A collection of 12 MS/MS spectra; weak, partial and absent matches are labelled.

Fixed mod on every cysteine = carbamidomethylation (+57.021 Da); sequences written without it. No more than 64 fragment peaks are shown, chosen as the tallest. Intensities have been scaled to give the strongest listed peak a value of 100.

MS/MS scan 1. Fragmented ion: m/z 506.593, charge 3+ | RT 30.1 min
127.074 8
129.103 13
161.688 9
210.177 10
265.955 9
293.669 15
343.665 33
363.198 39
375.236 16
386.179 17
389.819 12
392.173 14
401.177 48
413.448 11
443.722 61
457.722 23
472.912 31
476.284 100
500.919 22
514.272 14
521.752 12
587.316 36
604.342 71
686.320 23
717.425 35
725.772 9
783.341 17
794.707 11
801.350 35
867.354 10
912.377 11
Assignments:
* 476.284 = y4
* 604.342 = y5
* 401.177 = b7^2+
* 363.198 = y3
* 587.316 = y5-NH3
* 717.425 = y6
* 801.350 = b7
* 343.665 = b6^2+
* 457.722 = b8^2+
* 686.320 = b6
* 500.919 = precursor-NH3^3+
* 386.179 = b3
* 783.341 = b7-H2O
* 293.669 = y5-H2O^2+
* 392.173 = b7-H2O^2+
* 514.272 = b4
* 521.752 = b9^2+
Peptide: DRNKGDDLQISRT (0.99)
Bond coverage: 7 of 12; From protein: Glucose-induced degradation protein 8 homolog isoform X1 (LOC113502272, A0A7E5WFU8); Protein positions: 19-31; Taxon: Trichoplusia ni; Precursor neutral mass: 1516.757 Da; Order not shown by the fragments: D1-N3, G5-D6, S11-T13

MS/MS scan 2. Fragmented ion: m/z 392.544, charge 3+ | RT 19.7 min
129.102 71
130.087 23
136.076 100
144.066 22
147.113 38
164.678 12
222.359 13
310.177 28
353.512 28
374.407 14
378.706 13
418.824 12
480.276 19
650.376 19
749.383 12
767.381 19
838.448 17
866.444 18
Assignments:
* 136.076 = imm(Y)
* 129.102 = y1-H2O
* 147.113 = y1
* 310.177 = y2
* 130.087 = y1-NH3
* 480.276 = y8^2+
* 767.381 = b7
* 866.444 = b8
Peptide: DTHRASVVYK (0.90)
Bond coverage: 4 of 9; From protein: Uncharacterized protein LOC113501504 isoform X1 (LOC113501504, A0A7E5WE84); Protein positions: 243-252; Taxon: Trichoplusia ni; Precursor neutral mass: 1174.610 Da; Order not shown by the fragments: D1-T2, H3-V7

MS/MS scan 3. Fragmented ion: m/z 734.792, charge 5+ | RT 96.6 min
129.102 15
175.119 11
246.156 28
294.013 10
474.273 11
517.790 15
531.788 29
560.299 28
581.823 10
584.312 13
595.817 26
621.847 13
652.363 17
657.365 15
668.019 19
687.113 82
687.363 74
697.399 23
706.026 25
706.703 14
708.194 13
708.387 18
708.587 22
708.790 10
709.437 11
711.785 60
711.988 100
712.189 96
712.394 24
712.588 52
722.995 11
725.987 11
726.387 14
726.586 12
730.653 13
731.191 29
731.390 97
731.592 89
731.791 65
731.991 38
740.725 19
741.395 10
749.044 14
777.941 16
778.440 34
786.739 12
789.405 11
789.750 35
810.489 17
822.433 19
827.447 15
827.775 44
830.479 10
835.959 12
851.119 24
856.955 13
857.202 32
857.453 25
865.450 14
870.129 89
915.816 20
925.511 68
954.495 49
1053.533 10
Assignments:
* 711.988 = y30^5+ isotope
* 731.390 = precursor-NH3^5+
* 712.189 = y30^5+ 2nd isotope
* 870.129 = y22^3+
* 731.592 = precursor-NH3^5+ isotope
* 925.511 = b8
* 731.791 = precursor-NH3^5+ 2nd isotope
* 711.785 = y30^5+
* 731.991 = precursor-NH3^5+ 3rd isotope
* 789.750 = y19^3+
* 731.191 = precursor-H2O^5+
* 531.788 = b9^2+
* 560.299 = b10^2+
* 246.156 = y2
* 595.817 = b11^2+
* 706.026 = b18^3+
* 851.119 = y21^3+
* 712.394 = y30^5+ 3rd isotope
* 697.399 = b6
* 915.816 = y23^3+
* 740.725 = y18^3+
* 652.363 = b12^2+
* 810.489 = b7
* 777.941 = y13^2+
* 657.365 = y11^2+
* 827.447 = y20^3+
* 584.312 = b5
* 621.847 = y10^2+
* 175.119 = y1
Peptide: DLRAQLLDHGALFHRQEDQLATLQQQLREAR (0.90)
Bond coverage: 15 of 30; From protein: Rab GTPase-binding effector protein 1 isoform X1 (LOC113502180, A0A7E5WFD3); Protein positions: 390-420; Taxon: Trichoplusia ni; Precursor neutral mass: 3668.924 Da; Order not shown by the fragments: L2-Q5, H14-D18, Q19-L20, T22-E29

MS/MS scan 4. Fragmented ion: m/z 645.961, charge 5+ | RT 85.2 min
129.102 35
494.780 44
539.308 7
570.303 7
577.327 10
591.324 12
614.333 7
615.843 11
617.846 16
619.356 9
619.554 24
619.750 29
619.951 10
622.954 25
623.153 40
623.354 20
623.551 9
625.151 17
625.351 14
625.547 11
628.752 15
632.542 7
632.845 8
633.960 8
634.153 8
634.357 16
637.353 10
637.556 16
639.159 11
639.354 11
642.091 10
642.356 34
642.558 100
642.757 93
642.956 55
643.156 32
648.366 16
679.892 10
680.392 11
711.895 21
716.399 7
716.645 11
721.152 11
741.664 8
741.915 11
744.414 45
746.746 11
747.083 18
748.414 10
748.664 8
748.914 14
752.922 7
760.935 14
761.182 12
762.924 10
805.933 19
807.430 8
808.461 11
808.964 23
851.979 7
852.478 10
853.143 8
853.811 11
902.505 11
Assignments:
* 642.558 = precursor-NH3^5+
* 642.757 = precursor-NH3^5+ isotope
* 642.956 = precursor-NH3^5+ 2nd isotope
* 744.414 = y12^2+
* 494.780 = y8^2+
* 623.153 = y26^5+ isotope
* 642.356 = precursor-H2O^5+
* 643.156 = precursor-NH3^5+ 3rd isotope
* 622.954 = y26^5+
* 711.895 = b12^2+
* 623.354 = y26^5+ 2nd isotope
* 805.933 = b14^2+
* 747.083 = b19^3+ isotope
* 591.324 = b10^2+
* 680.392 = y11^2+ isotope
* 808.461 = y13^2+
* 746.746 = b19^3+
* 902.505 = y15^2+
* 615.843 = y10^2+
* 639.354 = b11-NH3^2+
* 679.892 = y11^2+
* 852.478 = y14^2+ isotope
* 623.551 = y26^5+ 3rd isotope
* 853.143 = y21^3+
* 570.303 = b5
* 539.308 = y13^3+
* 851.979 = y14^2+
Peptide: DALRNVLNRELQTSKEKLESRRLEQLS (0.90)
Bond coverage: 11 of 26; From protein: non-specific serine/threonine protein kinase (LOC113507599, A0A7E5WZD4); Protein positions: 749-775; Taxon: Trichoplusia ni; Precursor neutral mass: 3224.769 Da; Order not shown by the fragments: A2-N5, L7-E10, L11-Q12, L18-E19, S20-S27

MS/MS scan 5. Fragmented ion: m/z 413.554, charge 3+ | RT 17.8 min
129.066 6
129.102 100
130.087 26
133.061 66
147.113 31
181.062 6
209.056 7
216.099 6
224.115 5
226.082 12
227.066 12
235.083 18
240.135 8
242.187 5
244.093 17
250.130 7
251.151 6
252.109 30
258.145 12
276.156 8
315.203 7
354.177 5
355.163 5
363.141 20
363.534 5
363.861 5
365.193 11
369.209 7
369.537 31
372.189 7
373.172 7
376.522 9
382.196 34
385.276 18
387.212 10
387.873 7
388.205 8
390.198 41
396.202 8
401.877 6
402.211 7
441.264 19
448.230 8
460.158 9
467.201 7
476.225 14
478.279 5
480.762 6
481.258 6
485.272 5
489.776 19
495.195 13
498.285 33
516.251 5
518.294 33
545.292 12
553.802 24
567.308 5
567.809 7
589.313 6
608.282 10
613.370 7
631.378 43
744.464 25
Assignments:
* 129.102 = y1-H2O
* 631.378 = y5
* 390.198 = y3
* 498.285 = y8^2+
* 518.294 = y4
* 147.113 = y1
* 252.109 = int. NH
* 130.087 = y1-NH3
* 744.464 = y6
* 553.802 = y9-NH3^2+
* 441.264 = y7^2+
* 489.776 = y8-NH3^2+
* 244.093 = b2
* 495.195 = b4
* 227.066 = b2-NH3
* 258.145 = y2-H2O
* 226.082 = b2-H2O
* 365.193 = int. NHI
* 608.282 = b5
* 276.156 = y2
* 373.172 = y3-NH3
* 613.370 = y5-H2O
* 372.189 = y3-H2O
* 467.201 = a4
* 216.099 = a2
* 251.151 = int. HI
* 242.187 = int. LK
* 485.272 = int. LKNE
* 224.115 = int. NH-CO
* 478.279 = int. NHIL
Peptide: DQNHILKNEK (0.99)
Bond coverage: 8 of 9; From protein: Pre-mRNA-processing factor 39 isoform X1 (LOC113504863, A0A7E5WSK8); Protein positions: 205-214; Taxon: Trichoplusia ni; Precursor neutral mass: 1237.640 Da; Order not shown by the fragments: D1-Q2

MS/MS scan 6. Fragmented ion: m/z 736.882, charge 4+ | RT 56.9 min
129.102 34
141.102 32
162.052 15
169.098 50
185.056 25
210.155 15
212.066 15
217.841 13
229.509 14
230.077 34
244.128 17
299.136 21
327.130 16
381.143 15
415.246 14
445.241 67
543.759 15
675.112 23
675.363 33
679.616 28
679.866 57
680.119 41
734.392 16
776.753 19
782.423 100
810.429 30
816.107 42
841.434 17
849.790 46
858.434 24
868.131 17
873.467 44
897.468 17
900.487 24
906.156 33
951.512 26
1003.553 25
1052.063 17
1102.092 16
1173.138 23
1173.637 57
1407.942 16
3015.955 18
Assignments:
* 782.423 = y21^3+
* 445.241 = y4
* 679.866 = y25^4+ isotope
* 1173.637 = y21^2+ isotope
* 169.098 = int. PA
* 849.790 = y23^3+
* 873.467 = y24^3+
* 816.107 = y22^3+
* 680.119 = y25^4+ 2nd isotope
* 129.102 = y1-H2O
* 230.077 = b2
* 141.102 = int. PA-CO
* 679.616 = y25^4+
* 1003.553 = y18^2+
* 858.434 = y9
* 1173.138 = y21^2+
* 299.136 = a3
* 897.468 = y16^2+
* 244.128 = y2-NH3
* 327.130 = b3
* 381.143 = b4-NH3
* 212.066 = b2-H2O
Peptide: DNPATTPNQLVLRHCIQKGGAEVPSNK (0.90)
Bond coverage: 9 of 26; From protein: F-box-like/WD repeat-containing protein TBL1XR1 (LOC113492719, A0A7E5VCX7); Protein positions: 191-217; Taxon: Trichoplusia ni; Precursor neutral mass: 2943.499 Da; Order not shown by the fragments: D1-N2, P7-Q9, L10-V11, L12-K18, G19-V23, P24-K27

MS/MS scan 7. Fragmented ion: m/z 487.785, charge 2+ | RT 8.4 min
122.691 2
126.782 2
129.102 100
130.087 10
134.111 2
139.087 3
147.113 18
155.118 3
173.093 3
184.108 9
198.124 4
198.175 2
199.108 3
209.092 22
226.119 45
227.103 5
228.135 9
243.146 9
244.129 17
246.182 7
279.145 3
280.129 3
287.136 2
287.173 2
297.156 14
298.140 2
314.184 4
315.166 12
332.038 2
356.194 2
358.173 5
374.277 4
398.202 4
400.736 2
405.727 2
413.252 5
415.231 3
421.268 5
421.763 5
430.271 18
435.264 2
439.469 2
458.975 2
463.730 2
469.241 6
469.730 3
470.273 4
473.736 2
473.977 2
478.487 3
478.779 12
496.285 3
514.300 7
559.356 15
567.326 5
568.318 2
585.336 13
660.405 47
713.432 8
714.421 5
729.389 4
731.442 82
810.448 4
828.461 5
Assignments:
* 129.102 = y1-H2O
* 731.442 = y7
* 660.405 = y6
* 226.119 = b2-H2O
* 147.113 = y1
* 430.271 = y8^2+
* 244.129 = b2
* 559.356 = y5
* 297.156 = b3-H2O
* 478.779 = precursor-H2O^2+
* 315.166 = b3
* 130.087 = y1-NH3
* 243.146 = int. NK
* 713.432 = y7-H2O
* 246.182 = y2
* 469.241 = b5-H2O
* 828.461 = b8
* 358.173 = int. ATAN
* 421.268 = y8-H2O^2+
* 714.421 = y7-NH3
* 227.103 = b2-NH3
* 413.252 = int. ANKV
* 421.763 = y8-NH3^2+
* 810.448 = b8-H2O
* 398.202 = b4-H2O
* 729.389 = b7
* 314.184 = int. ANK
* 374.277 = y3
* 173.093 = int. AT
* 415.231 = int. TANK
* 356.194 = b7-H2O^2+
* 287.136 = int. TAN
* 405.727 = b8-H2O^2+
* 287.173 = a3
* 298.140 = b3-NH3
Peptide: DKATANKVK (0.99)
Bond coverage: 7 of 8; From protein: SWI/SNF complex subunit SMARCC2 (LOC113499562, A0A7E5W5W6); Protein positions: 154-162; Taxon: Trichoplusia ni; Precursor neutral mass: 973.555 Da; Order not shown by the fragments: A5-N6

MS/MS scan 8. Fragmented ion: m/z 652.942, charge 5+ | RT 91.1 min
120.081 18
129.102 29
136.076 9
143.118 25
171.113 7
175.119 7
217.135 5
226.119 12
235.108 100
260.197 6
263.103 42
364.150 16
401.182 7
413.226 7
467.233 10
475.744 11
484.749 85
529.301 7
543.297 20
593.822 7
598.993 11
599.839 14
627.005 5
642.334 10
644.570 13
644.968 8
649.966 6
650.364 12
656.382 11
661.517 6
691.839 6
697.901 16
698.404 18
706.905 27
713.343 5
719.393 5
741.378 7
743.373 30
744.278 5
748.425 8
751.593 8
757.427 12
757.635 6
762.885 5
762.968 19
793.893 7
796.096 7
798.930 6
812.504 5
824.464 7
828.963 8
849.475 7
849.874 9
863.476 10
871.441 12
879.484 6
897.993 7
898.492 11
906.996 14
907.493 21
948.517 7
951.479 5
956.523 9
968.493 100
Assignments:
* 235.108 = a2
* 968.493 = y8
* 484.749 = y8^2+
* 263.103 = b2
* 120.081 = imm(F)
* 364.150 = b3
* 871.441 = y7
* 226.119 = int. PQ
* 475.744 = y8-H2O^2+
* 642.334 = y5
* 175.119 = y1
* 793.893 = y14^2+
* 413.226 = y3
Peptide: DFTPGSTPRALPAHLLTPFSSVPQTTQTHR (0.90)
Bond coverage: 8 of 29; From protein: Kinesin-like protein (LOC113498683, A0A7E5W254); Protein positions: 685-714; Taxon: Trichoplusia ni; Precursor neutral mass: 3259.674 Da; Order not shown by the fragments: D1-F2, P4-L16, T17-V22, Q24-T25, T26-Q27, T28-H29

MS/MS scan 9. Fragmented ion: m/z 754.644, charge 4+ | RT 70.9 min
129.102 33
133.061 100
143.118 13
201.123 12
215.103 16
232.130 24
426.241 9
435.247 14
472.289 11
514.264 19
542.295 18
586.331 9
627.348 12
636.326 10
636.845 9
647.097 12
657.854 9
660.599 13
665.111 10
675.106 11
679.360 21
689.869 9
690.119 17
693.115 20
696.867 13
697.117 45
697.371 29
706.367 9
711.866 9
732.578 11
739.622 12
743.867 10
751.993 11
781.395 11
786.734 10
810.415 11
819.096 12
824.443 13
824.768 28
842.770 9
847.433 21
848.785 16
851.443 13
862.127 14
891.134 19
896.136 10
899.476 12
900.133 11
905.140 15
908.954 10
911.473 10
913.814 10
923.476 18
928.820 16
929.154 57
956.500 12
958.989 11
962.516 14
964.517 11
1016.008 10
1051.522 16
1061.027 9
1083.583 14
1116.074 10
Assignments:
* 133.061 = y1
* 232.130 = y2
* 514.264 = b4
* 542.295 = b9^2+
* 215.103 = y2-NH3
* 1051.522 = b18^2+
* 928.820 = b24^3+
* 905.140 = b23^3+
* 862.127 = b22^3+
* 1083.583 = b9
* 435.247 = b7^2+
* 627.348 = b5
* 786.734 = b20^3+
* 1016.008 = y18-NH3^2+
* 426.241 = b7-H2O^2+
Peptide: DRIELKNVDFGYNKQSGHKQLLEAVN (0.90)
Bond coverage: 10 of 25; From protein: Uncharacterized protein LOC113508955 (LOC113508955, A0A7E5X420); Protein positions: 175-200; Taxon: Trichoplusia ni; Precursor neutral mass: 3014.547 Da; Order not shown by the fragments: D1-E4, K6-N7, V8-D9, F10-H18, K19-Q20

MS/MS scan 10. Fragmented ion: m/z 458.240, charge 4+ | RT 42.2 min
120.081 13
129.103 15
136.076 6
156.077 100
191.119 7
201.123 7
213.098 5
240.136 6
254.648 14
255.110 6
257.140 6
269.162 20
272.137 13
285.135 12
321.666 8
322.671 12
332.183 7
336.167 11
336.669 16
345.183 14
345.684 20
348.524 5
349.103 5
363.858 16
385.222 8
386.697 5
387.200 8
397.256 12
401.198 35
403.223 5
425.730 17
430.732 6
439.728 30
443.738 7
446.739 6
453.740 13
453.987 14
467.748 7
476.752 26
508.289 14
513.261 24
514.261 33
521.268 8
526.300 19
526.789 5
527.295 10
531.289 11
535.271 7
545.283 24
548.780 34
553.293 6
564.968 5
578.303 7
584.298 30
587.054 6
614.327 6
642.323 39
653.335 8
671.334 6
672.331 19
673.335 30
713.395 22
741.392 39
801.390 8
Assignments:
* 156.077 = y1
* 642.323 = b5
* 741.392 = b6
* 548.780 = b9^2+
* 514.261 = b4
* 584.298 = b10^2+
* 439.728 = b7^2+
* 476.752 = y8^2+
* 513.261 = b8^2+
* 545.283 = y9^2+
* 713.395 = a6
* 269.162 = y2
* 526.300 = y4
* 363.858 = y9^3+
* 453.987 = precursor-NH3^4+
* 508.289 = y4-H2O
* 254.648 = y4-H2O^2+
* 453.740 = precursor-H2O^4+
* 120.081 = imm(F)
* 272.137 = b2
* 397.256 = y3
* 285.135 = int. HF
* 527.295 = int. RIEQ
* 385.222 = b3
* 521.268 = b13^3+
* 321.666 = b5^2+
* 467.748 = y8-H2O^2+
* 332.183 = y5^2+
* 614.327 = a5
* 257.140 = int. HF-CO
* 255.110 = b2-NH3
* 403.223 = y7^2+
Peptide: DRIEQVHFAAHEKLH (0.99)
Bond coverage: 13 of 14; From protein: Ankyrin-1-like isoform X1 (LOC113497879, A0A7E5VYS0); Protein positions: 1648-1662; Taxon: Trichoplusia ni; Precursor neutral mass: 1828.931 Da; Order not shown by the fragments: D1-R2

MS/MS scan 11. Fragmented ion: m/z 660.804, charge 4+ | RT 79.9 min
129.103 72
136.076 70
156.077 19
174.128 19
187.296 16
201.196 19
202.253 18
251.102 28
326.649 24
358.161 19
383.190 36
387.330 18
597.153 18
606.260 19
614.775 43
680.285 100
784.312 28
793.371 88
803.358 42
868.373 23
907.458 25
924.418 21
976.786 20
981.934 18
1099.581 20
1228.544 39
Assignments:
* 680.285 = b5
* 793.371 = b6
* 136.076 = imm(Y)
* 614.775 = y11^2+
* 803.358 = y14^2+
* 1228.544 = y11
* 784.312 = y7
* 924.418 = y16^2+
* 358.161 = int. LED
* 606.260 = y11-NH3^2+
Peptide: DMRNYLLEDYVSQTKGNCPHAE (0.60) or something unlisted (0.40)
Precursor neutral mass: 2639.187 Da

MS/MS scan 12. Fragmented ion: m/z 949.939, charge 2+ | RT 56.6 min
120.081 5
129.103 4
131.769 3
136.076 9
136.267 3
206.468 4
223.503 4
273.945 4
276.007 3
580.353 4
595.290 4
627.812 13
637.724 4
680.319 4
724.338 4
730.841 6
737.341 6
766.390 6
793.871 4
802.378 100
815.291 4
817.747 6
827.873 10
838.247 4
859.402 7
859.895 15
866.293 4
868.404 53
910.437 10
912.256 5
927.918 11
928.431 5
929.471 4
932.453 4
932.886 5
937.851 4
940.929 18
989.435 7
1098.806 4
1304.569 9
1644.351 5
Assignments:
* 802.378 = b14^2+
* 940.929 = precursor-H2O^2+
* 627.812 = b11^2+
* 910.437 = b8
* 827.873 = y14-NH3^2+
* 136.076 = imm(Y)
* 1304.569 = y11
* 859.402 = b15^2+
* 989.435 = y8
* 730.841 = y12^2+
* 120.081 = imm(F)
* 595.290 = b5
* 724.338 = b6
* 793.871 = b14-NH3^2+
Peptide: (+42.01)-ANPNRESVSTRFSDNY (0.90)
Bond coverage: 7 of 15; From protein: calcium/calmodulin-dependent protein kinase (LOC113502491, A0A7E5WIA4); Protein positions: 2-17; Taxon: Trichoplusia ni; Precursor neutral mass: 1897.863 Da; Order not shown by the fragments: A1-N4, S7-V8, S9-R11, F12-D14

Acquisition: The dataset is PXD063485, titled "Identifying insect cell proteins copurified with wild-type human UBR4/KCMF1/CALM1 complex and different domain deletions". The sample was sourced from Trichoplusia ni. Experimental condition: strain: High Five cells; material: purified recombinant human UBR4/KCMF1/CALM1 complex with copurified insect proteins; extract: HisTrap affinity and size-exclusion purification. Proteins were subjected to digestion with Asp-N. The instrument in this experiment was Orbitrap Exploris 480; ions were fragmented by HCD.